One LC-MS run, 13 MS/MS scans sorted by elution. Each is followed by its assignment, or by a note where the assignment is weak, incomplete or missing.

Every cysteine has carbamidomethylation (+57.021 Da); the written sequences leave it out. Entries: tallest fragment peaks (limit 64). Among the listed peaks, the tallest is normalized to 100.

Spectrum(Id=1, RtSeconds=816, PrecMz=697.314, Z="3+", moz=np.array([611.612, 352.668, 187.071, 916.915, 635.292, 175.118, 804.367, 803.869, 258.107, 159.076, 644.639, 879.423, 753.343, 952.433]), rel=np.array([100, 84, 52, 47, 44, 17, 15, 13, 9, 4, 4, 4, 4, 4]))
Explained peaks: 175.118 -> y1 | 352.668 -> y5^2+ | 753.343 -> y13^2+ | 803.869 -> y14^2+ | 916.915 -> y16^2+ | 611.612 -> y16^3+ | 952.433 -> y17^2+ | 635.292 -> y17^3+ | 187.071 -> b2 | 258.107 -> b3 | 159.076 -> a2 | 804.367 -> y14^2+ M+1
Hits:
1. GEAPETTEKEAAGN(deam)EREDR | very likely, 85%

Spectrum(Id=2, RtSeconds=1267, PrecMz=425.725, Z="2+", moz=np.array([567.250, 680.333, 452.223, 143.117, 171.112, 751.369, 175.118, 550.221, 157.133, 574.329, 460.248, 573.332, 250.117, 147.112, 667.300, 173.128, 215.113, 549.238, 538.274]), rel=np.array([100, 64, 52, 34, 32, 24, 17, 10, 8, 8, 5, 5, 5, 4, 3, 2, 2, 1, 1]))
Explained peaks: 175.118 -> y1 | 452.223 -> y4 | 567.250 -> y5 | 680.333 -> y6 | 751.369 -> y7 | 171.112 -> b2 | 215.113 -> y2-17 | 550.221 -> y5-17 | 143.117 -> a2
Hits:
1. VAIN(deam)GYGR | near certain, 99%

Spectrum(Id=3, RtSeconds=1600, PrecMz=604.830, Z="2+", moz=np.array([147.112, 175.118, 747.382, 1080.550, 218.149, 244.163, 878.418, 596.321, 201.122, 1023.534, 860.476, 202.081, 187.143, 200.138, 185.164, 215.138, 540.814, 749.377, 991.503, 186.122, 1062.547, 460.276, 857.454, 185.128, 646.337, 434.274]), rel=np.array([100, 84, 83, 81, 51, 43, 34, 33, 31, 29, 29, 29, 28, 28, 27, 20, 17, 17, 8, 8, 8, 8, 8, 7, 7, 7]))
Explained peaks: 147.112 -> y1 | 218.149 -> y2 | 460.276 -> y4 | 646.337 -> y6 | 747.382 -> y7 | 860.476 -> y8 | 1023.534 -> y9 | 1080.550 -> y10 | 186.122 -> b2 | 749.377 -> b7 | 878.418 -> b8 | 991.503 -> b9 | 1062.547 -> b10 | 200.138 -> y2-18 | 201.122 -> y2-17 | 185.128 -> LA internal | 187.143 -> IT-28 internal | 215.138 -> IT internal
Hits:
1. KGYITADQ(deam)LAK | near certain, 99%

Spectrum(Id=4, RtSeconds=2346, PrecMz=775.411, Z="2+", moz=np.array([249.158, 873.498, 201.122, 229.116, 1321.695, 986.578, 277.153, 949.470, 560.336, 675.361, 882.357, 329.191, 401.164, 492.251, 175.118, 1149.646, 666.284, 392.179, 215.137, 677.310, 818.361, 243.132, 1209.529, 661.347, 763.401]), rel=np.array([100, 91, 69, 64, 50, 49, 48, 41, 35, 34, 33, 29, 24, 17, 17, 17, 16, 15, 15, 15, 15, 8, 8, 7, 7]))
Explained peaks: 560.336 -> y5 | 675.361 -> y6 | 873.498 -> y8 | 986.578 -> y9 | 1149.646 -> y10 | 1321.695 -> y12 | 661.347 -> y12^2+ | 229.116 -> b2 | 401.164 -> b4 | 677.310 -> b6 | 201.122 -> a2 | 249.158 -> YL-28 internal | 277.153 -> YL internal | 392.179 -> DYL internal
Hits:
1. VEGDYLVVN(deam)GDKIK | very likely, 90%

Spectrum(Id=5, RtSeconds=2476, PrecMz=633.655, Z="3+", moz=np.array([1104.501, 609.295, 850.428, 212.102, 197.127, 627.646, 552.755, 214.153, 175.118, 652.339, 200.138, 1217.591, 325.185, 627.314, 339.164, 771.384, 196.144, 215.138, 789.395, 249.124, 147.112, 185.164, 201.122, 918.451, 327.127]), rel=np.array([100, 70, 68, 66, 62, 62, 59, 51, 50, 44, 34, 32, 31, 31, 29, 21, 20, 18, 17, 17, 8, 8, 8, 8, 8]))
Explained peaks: 175.118 -> y1 | 652.339 -> y5 | 789.395 -> y6 | 1104.501 -> y9 | 552.755 -> y9^2+ | 1217.591 -> y10 | 609.295 -> y10^2+ | 771.384 -> y13^2+ | 339.164 -> b3-18 | 214.153 -> a2 | 627.314 -> prec-18^3+ | 627.646 -> prec-17^3+ | 201.122 -> VT internal | 212.102 -> PN internal | 325.185 -> PNI internal | 327.127 -> DPN internal
Hits:
1. QIDPNIIGEEHYNVTR picked at isotope +1 | very likely, 90%

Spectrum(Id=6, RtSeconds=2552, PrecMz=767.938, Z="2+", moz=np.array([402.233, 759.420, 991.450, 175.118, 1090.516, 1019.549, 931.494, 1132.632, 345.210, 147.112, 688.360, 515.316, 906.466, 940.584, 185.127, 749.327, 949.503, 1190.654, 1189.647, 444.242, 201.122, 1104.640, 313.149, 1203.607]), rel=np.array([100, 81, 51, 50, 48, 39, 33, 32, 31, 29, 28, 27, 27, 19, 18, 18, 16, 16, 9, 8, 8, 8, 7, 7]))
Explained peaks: 147.112 -> y1 | 345.210 -> y3 | 402.233 -> y4 | 515.316 -> y5 | 906.466 -> b8 | 1019.549 -> b9 | 1132.632 -> b10 | 1189.647 -> b11 | 1104.640 -> a10 | 1190.654 -> b11 M+1
Hits:
1. RYTSEIGVIIGPTK picked at isotope +1 | very likely, 90%

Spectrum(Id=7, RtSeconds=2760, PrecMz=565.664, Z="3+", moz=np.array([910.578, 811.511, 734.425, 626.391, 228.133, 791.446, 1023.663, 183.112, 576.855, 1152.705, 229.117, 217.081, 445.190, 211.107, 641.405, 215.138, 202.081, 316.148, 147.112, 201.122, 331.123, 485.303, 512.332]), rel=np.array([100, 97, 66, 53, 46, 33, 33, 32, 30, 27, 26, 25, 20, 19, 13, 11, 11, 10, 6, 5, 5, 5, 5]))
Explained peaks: 147.112 -> y1 | 641.405 -> b7 | 811.511 -> b9
Hits:
1. GSKVAVVGLGGLGHMAIK picked at isotope +1 | long shot, 30%

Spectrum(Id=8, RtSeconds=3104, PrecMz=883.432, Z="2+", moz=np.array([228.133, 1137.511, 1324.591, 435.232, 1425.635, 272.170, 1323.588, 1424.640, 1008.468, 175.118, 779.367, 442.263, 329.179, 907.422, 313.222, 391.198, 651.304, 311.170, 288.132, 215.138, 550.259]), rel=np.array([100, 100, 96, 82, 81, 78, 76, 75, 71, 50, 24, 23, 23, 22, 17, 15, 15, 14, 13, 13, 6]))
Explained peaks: 175.118 -> y1 | 272.170 -> y2 | 435.232 -> y3 | 550.259 -> y4 | 651.304 -> y5 | 779.367 -> y6 | 907.422 -> y7 | 1008.468 -> y8 | 1137.511 -> y9 | 1323.588 -> y10 | 1424.640 -> y11 | 228.133 -> b3 | 442.263 -> b5 | 215.138 -> IT internal | 288.132 -> TW internal | 1324.591 -> y10 M+1 | 1425.635 -> y11 M+1
Hits:
1. GGLITWETQQTDYPR picked at isotope +1 | near certain, 99%

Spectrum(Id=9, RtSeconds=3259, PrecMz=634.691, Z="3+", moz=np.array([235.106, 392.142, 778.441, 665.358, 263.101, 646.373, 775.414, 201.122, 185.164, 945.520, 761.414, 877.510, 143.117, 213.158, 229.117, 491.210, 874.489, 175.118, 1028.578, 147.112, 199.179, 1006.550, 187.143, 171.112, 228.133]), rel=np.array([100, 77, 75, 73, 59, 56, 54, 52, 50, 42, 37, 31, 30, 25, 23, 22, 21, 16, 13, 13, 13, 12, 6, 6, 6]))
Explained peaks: 147.112 -> y1 | 646.373 -> y6 | 775.414 -> y7 | 874.489 -> y8 | 945.520 -> y9 | 213.158 -> b2 | 761.414 -> b7 | 1028.578 -> b10 | 185.164 -> a2
Hits:
1. IVFKGDTPVAVEGN(deam)LTIK | very likely, 85%

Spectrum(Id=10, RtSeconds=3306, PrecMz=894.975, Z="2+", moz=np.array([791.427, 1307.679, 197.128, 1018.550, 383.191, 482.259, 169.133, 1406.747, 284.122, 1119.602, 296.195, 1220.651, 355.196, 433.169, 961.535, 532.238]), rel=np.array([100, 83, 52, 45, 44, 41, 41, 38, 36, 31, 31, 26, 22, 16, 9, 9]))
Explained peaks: 791.427 -> y7 | 961.535 -> y9 | 1018.550 -> y10 | 1119.602 -> y11 | 1220.651 -> y12 | 1307.679 -> y13 | 1406.747 -> y14 | 284.122 -> b3 | 383.191 -> b4 | 482.259 -> b5 | 355.196 -> a4 | 169.133 -> PV-28 internal | 197.128 -> PV internal | 296.195 -> PVV internal | 433.169 -> PGYD internal | 532.238 -> PGYDV internal
Hits:
1. ADPVVSTTGGLPGYDVIK | very likely, 90%

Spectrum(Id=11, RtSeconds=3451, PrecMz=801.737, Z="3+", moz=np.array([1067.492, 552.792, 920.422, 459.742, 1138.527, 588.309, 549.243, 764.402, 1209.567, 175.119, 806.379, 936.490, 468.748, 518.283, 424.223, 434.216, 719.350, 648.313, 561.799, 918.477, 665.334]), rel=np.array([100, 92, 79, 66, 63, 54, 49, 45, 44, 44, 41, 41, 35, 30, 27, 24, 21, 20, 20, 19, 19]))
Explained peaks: 175.119 -> y1 | 434.216 -> y3 | 549.243 -> y4 | 648.313 -> y5 | 719.350 -> y6 | 806.379 -> y7 | 920.422 -> y8 | 1067.492 -> y9 | 1138.527 -> y10 | 1209.567 -> y11 | 665.334 -> b8 | 764.402 -> b9 | 936.490 -> b11 | 468.748 -> b11^2+ | 518.283 -> b12^2+ | 561.799 -> b13^2+ | 424.223 -> b10-18^2+ | 918.477 -> b11-18 | 459.742 -> b11-18^2+ | 552.792 -> b13-18^2+ | 588.309 -> b14-18^2+
Hits:
1. TGGAHAAVVTAVSAAAFNSAVN(deam)CVR picked at isotope +1 | very likely, 90%

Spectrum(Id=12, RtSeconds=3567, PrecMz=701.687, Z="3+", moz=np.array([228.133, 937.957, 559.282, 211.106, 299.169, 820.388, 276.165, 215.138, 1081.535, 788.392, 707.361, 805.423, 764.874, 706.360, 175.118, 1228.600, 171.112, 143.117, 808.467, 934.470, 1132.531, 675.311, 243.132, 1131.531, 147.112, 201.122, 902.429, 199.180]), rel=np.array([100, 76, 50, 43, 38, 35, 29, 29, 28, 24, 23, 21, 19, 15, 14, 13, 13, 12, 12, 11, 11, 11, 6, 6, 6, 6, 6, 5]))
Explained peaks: 147.112 -> y1 | 706.360 -> y6 | 805.423 -> y7 | 934.470 -> y8 | 1081.535 -> y9 | 1228.600 -> y10 | 707.361 -> y12^2+ | 764.874 -> y13^2+ | 902.429 -> y15^2+ | 937.957 -> y16^2+ | 228.133 -> b2 | 299.169 -> b3 | 788.392 -> y7-17 | 820.388 -> y14-17^2+ | 211.106 -> b2-17 | 201.122 -> VT internal | 215.138 -> TL internal
Hits:
1. VQAFQN(deam)GKFFEVTDETLK picked at isotope +1 | very likely, 90%

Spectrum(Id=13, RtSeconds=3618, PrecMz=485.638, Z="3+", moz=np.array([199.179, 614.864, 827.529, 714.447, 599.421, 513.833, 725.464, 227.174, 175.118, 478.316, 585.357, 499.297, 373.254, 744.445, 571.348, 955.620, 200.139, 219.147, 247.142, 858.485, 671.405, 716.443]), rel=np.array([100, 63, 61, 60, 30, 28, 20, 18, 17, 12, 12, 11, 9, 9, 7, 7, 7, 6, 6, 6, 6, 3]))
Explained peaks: 175.118 -> y1 | 373.254 -> y3 | 599.421 -> y5 | 714.447 -> y6 | 827.529 -> y7 | 955.620 -> y8 | 478.316 -> y8^2+ | 513.833 -> y9^2+ | 571.348 -> y10^2+ | 614.864 -> y11^2+ | 671.405 -> y12^2+ | 227.174 -> b2 | 199.179 -> a2 | 200.139 -> AK internal
Hits:
1. LISN(deam)AKIDLLVVR | near certain, 99%

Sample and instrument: Digest: trypsin. Instrument: Q Exactive.